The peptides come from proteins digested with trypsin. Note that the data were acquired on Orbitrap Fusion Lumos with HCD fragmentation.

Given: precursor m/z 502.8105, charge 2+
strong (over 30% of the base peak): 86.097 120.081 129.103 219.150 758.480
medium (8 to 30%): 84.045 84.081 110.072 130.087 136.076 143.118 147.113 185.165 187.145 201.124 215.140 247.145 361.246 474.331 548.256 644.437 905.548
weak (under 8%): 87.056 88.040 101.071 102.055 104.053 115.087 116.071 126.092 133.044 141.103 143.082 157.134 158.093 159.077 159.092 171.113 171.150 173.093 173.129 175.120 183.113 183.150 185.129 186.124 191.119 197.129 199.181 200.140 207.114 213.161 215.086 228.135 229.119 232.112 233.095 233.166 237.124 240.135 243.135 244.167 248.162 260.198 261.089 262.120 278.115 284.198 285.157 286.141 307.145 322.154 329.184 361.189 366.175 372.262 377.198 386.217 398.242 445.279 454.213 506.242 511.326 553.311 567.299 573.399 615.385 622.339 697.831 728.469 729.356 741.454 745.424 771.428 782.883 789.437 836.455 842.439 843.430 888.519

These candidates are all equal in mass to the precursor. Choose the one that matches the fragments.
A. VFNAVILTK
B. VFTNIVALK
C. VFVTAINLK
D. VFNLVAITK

It is A, VFNAVILTK.

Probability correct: 99%
Fragment assignments: y1 = 147.113, y2 = 248.162, y3 = 361.246, y4 = 474.331, y5 = 573.399, y6 = 644.437, y7 = 758.480, y8 = 905.548, b2 = 247.145, b3 = 361.189, y1-H2O = 129.103, y1-NH3 = 130.087, y7-NH3 = 741.454, y8-NH3 = 888.519, a2 = 219.150, internal-AV-CO = 143.118, internal-AV = 171.113, internal-VI-CO = 185.165, internal-LT-CO = 187.145, internal-LT-H2O = 197.129, internal-VI = 213.161, internal-LT = 215.140, internal-FN = 262.120, internal-AVI = 284.198, internal-NAV = 285.157, internal-NAVI = 398.242, imm K-NH3 = 84.081, imm L/I = 86.097, imm N = 87.056, imm F = 120.081